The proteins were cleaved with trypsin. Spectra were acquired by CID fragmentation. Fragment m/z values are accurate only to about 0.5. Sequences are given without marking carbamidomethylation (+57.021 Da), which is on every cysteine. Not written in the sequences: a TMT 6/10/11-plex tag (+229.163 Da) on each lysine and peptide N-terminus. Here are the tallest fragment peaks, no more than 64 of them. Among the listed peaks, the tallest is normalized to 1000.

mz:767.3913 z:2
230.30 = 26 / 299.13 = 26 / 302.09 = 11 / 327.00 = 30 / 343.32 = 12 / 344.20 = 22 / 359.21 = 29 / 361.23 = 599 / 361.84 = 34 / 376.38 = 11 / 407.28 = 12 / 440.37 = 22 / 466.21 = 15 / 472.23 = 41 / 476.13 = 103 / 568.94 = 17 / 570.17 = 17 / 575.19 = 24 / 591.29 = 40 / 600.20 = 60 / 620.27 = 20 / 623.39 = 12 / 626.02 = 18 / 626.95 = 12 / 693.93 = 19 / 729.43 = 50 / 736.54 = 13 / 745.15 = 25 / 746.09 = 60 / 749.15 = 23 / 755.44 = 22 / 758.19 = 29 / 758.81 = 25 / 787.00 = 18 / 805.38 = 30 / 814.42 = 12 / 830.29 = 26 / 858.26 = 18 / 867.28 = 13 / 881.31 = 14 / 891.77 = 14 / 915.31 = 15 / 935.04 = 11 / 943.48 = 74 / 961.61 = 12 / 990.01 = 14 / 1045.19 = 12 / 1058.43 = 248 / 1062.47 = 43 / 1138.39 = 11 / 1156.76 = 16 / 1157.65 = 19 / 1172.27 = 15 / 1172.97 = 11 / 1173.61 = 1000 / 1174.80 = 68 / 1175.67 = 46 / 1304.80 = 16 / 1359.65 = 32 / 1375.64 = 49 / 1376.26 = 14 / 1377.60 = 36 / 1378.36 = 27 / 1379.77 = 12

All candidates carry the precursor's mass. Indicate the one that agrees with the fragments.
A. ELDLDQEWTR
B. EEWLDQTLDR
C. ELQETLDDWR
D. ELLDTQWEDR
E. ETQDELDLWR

C - ELQETLDDWR. Matching the b and y ions to the spectrum gives 7 for A, 4 for B, 15 for C, 5 for D and 5 for E.

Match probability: 99%
Marked peaks:
344.20 y(2)-17
359.21 b(1)
361.23 y(2)
472.23 b(2)
476.13 y(3)
591.29 y(4)
600.20 b(3)
729.43 b(4)
805.38 y(6)
830.29 b(5)
943.48 b(6)
1058.43 b(7)
1062.47 y(8)
1173.61 b(8)
1174.80 b(8) iso1
1359.65 b(9)